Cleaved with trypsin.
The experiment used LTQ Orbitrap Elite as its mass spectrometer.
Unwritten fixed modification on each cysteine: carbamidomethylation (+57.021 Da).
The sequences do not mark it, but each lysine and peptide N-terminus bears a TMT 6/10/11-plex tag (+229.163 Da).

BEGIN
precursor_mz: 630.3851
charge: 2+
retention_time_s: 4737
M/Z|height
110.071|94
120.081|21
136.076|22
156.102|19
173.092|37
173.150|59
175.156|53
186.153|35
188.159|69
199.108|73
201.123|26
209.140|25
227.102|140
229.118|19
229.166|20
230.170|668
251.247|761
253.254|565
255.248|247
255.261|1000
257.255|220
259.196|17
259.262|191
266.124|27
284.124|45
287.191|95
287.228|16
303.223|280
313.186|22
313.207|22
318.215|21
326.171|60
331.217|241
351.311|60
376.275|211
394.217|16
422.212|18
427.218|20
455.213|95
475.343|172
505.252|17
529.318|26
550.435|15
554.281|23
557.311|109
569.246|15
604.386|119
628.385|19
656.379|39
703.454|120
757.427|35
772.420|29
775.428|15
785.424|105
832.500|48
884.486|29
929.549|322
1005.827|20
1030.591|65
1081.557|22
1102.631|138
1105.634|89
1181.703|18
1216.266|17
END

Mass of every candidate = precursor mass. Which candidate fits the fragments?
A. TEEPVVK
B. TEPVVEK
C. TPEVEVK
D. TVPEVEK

TPEVEVK, candidate C.

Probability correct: 99%
Labelled peaks: 376.275 = y1, 475.343 = y2, 604.386 = y3, 703.454 = y4, 832.500 = y5, 929.549 = y6, 331.217 = b1, 557.311 = b3, 656.379 = b4, 785.424 = b5, 884.486 = b6, 303.223 = a1, 529.318 = a3, 628.385 = a4, 757.427 = a5, 326.171 = internal PEV, 455.213 = internal PEVE, 554.281 = internal PEVEV, 230.170 = cleaved tag